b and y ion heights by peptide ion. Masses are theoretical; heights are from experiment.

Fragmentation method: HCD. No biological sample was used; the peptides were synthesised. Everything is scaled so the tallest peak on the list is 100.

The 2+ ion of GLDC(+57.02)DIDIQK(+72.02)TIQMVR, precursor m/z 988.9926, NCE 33
1303.704 ... 100% <y10>
1075.593 ... 77% <y8>
947.534 ... 60% <y7>
175.119 ... 60% <y1>
1188.677 ... 53% <y9>
747.418 ... 52% <y6>
533.286 ... 35% <y4>
1572.757 ... 27% <b13>
171.113 ... 25% <b2>
646.370 ... 24% <y5>
405.228 ... 23% <y3>
1416.788 ... 21% <y11>
286.140 ... 20% <b3>
561.197 ... 19% <b5>
1531.815 ... 11% <y12>
274.187 ... 9% <y2>
786.882 ... 7% <b13 2+>
446.170 ... 6% <b4>
789.308 ... 6% <b7>
1331.615 ... 5% <b11>

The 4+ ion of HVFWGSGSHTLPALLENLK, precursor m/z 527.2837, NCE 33
616.366 ... 100% <y5>
503.282 ... 63% <y4>
548.752 ... 62% <b10 2+>
237.135 ... 56% <b2>
605.294 ... 55% <b11 2+>
689.339 ... 37% <b13 2+>
729.451 ... 27% <y6>
374.240 ... 24% <y3>
498.228 ... 19% <b9 2+>
147.113 ... 13% <y1>
384.203 ... 12% <b3>
800.488 ... 11% <y7>
653.820 ... 11% <b12 2+>
308.687 ... 11% <y5 2+>
260.197 ... 10% <y2>
858.389 ... 7% <b8>
570.282 ... 7% <b4>
897.540 ... 6% <y8>
1096.496 ... 5% <b10>
1209.580 ... 5% <b11>
449.274 ... 5% <y8 2+>
616.313 ... 4% <b17 3+>
995.448 ... 4% <b9>
745.881 ... 4% <b14 2+>
365.229 ... 3% <y6 2+>

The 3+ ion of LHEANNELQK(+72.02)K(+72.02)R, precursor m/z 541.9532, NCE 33
703.410 ... 100% <y4>
575.351 ... 44% <y3>
808.358 ... 38% <b7>
816.494 ... 36% <y5>
175.119 ... 27% <y1>
679.316 ... 26% <b6>
375.235 ... 20% <y2>
251.150 ... 16% <b2>
565.273 ... 12% <b5>
380.193 ... 11% <b3>
340.162 ... 8% <b6 2+>
451.230 ... 8% <b4>
408.751 ... 5% <y5 2+>
921.442 ... 5% <b8>
404.683 ... 4% <b7 2+>
1049.501 ... 3% <b9>
945.536 ... 3% <y6>
226.119 ... 3% <b4 2+>
352.208 ... 2% <y4 2+>
587.315 ... 2% <y8 2+>
288.179 ... 2% <y3 2+>
283.140 ... 1% <b5 2+>

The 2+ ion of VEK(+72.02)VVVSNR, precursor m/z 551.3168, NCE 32
574.331 ... 100% <y5>
673.399 ... 75% <y6>
429.234 ... 61% <b3>
873.515 ... 49% <y7>
475.262 ... 47% <y4>
376.194 ... 35% <y3>
229.118 ... 21% <b2>
437.261 ... 13% <y7 2+>
528.303 ... 10% <b4>
1002.558 ... 8% <y8>
175.119 ... 6% <y1>
289.162 ... 4% <y2>
627.371 ... 3% <b5>
501.783 ... 1% <y8 2+>
726.440 ... 1% <b6>
813.472 ... 1% <b7>

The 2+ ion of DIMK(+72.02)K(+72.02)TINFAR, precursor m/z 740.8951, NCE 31
921.515 ... 100% <y7>
721.399 ... 87% <y6>
229.118 ... 47% <b2>
1121.631 ... 46% <y8>
507.267 ... 43% <y4>
175.119 ... 35% <y1>
1252.672 ... 27% <y9>
561.319 ... 26% <y8 2+>
620.352 ... 25% <y5>
393.224 ... 19% <y3>
246.156 ... 16% <y2>
360.159 ... 11% <b3>
560.275 ... 9% <b4>
626.840 ... 8% <y9 2+>
760.391 ... 4% <b5>
618.321 ... 3% <b9 2+>
461.261 ... 3% <y7 2+>
1235.634 ... 3% <b9>
861.439 ... 2% <b6>
1088.566 ... 1% <b8>
653.839 ... 1% <b10 2+>
974.523 ... 1% <b7>

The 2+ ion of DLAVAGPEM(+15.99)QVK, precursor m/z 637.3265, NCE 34
300.155 ... 100% <b3>
229.118 ... 94% <b2>
147.113 ... 92% <y1>
875.429 ... 64% <y8>
804.392 ... 33% <y7>
1127.540 ... 25% <b11>
974.498 ... 15% <y9>
246.181 ... 15% <y2>
747.371 ... 12% <y6>
1045.535 ... 9% <y10>
521.275 ... 9% <y4>
399.224 ... 9% <b4>
402.700 ... 8% <y7 2+>
374.189 ... 8% <y6 2+>

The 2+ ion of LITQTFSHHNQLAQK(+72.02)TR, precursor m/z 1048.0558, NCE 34
1167.623 ... 100% <y9>
1030.564 ... 84% <y8>
1304.682 ... 56% <y10>
934.972 ... 44% <y15 2+>
1391.714 ... 43% <y11>
675.378 ... 35% <y5>
916.521 ... 28% <y7>
1538.782 ... 27% <y12>
175.119 ... 23% <y1>
788.462 ... 23% <y6>
227.175 ... 22% <b2>
652.845 ... 21% <y10 2+>
1639.830 ... 19% <y13>
604.341 ... 19% <y4>
696.361 ... 14% <y11 2+>
769.895 ... 13% <y12 2+>
584.315 ... 12% <y9 2+>
276.167 ... 11% <y2>
991.514 ... 11% <y16 2+>
928.489 ... 9% <b8>
1065.548 ... 8% <b9>
328.223 ... 8% <b3>
476.283 ... 8% <y3>
1767.889 ... 8% <y14>
1491.770 ... 7% <b13>
1179.591 ... 6% <b10>
1420.733 ... 5% <b12>

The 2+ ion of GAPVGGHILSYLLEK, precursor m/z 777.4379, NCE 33
713.409 ... 100% <y13 2+>
1229.689 ... 50% <y11>
865.503 ... 35% <y7>
276.155 ... 27% <y2>
226.119 ... 27% <b3>
615.348 ... 25% <y11 2+>
978.587 ... 25% <y8>
147.113 ... 24% <y1>
1165.636 ... 24% <b12>
389.239 ... 23% <y3>
752.419 ... 21% <y6>
1052.552 ... 19% <b11>
1328.757 ... 15% <y12>
1115.646 ... 14% <y9>
665.387 ... 14% <y5>
689.373 ... 13% <b8>
1172.667 ... 13% <y10>
664.882 ... 11% <y12 2+>
802.457 ... 10% <b9>
1278.720 ... 10% <b13>
576.289 ... 9% <b7>
1407.763 ... 8% <b14>
558.327 ... 8% <y9 2+>
502.324 ... 8% <y4>
1425.810 ... 7% <y13>
889.489 ... 6% <b10>
748.927 ... 5% <y14 2+>
526.780 ... 3% <b11 2+>
129.066 ... 3% <b2>
382.208 ... 3% <b5>
586.837 ... 3% <y10 2+>
583.322 ... 2% <b12 2+>
325.187 ... 2% <b4>
439.230 ... 1% <b6>

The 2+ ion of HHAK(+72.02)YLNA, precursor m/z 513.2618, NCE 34
709.342 ... 100% <b5>
546.278 ... 90% <b4>
275.125 ... 45% <b2>
273.643 ... 35% <b4 2+>
822.426 ... 30% <b6>
204.098 ... 27% <y2>
355.174 ... 18% <b5 2+>
346.162 ... 12% <b3>
411.716 ... 6% <b6 2+>
936.469 ... 2% <b7>
317.182 ... 2% <y3>
468.738 ... 1% <b7 2+>

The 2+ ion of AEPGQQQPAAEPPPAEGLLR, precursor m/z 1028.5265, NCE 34
949.547 ... 100% <y9>
1317.716 ... 81% <y13>
928.487 ... 13% <y18 2+>
1078.589 ... 10% <y10>
852.494 ... 8% <y8>
907.427 ... 8% <b9>
1445.775 ... 8% <y14>
1149.626 ... 8% <y11>
739.337 ... 8% <b7>
175.119 ... 7% <y1>
1220.663 ... 7% <y12>
458.309 ... 6% <y4>
1573.833 ... 5% <y15>
755.441 ... 4% <y7>
611.278 ... 3% <b6>
1107.506 ... 2% <b11>
978.464 ... 2% <b10>
288.203 ... 2% <y2>
587.351 ... 1% <y5>
483.220 ... 1% <b5>
201.087 ... 1% <b2>